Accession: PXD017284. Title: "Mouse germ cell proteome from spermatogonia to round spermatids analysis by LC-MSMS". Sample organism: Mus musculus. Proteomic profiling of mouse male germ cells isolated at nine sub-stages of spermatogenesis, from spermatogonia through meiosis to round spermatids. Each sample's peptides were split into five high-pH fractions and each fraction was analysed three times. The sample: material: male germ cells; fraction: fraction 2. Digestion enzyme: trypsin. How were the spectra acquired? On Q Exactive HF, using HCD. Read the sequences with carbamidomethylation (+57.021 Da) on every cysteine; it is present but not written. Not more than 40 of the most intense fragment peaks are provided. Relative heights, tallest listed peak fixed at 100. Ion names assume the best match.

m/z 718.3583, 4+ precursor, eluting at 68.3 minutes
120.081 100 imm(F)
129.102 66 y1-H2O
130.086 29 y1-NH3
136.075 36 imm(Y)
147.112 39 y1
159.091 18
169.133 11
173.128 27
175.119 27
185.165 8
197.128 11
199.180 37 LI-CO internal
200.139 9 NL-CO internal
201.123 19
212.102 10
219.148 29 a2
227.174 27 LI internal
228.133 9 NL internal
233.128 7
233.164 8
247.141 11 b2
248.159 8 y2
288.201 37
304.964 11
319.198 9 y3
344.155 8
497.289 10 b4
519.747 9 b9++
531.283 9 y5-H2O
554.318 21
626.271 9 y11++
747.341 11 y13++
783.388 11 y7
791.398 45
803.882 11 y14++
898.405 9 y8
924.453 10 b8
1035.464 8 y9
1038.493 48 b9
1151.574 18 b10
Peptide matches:
1) FVIHPESNNLIIIETDHN[+0.9840]AYTEATK: secure, 98%
Elemental formula: C128H196N32O43
Share of listed intensity explained: 68%
Organism: Mus musculus
Precursor neutral mass: 2869.404 Da
Order not shown by the fragments: F1-V2, I3-H4, P5-N8, I13-E14, T15-D16, A19-E22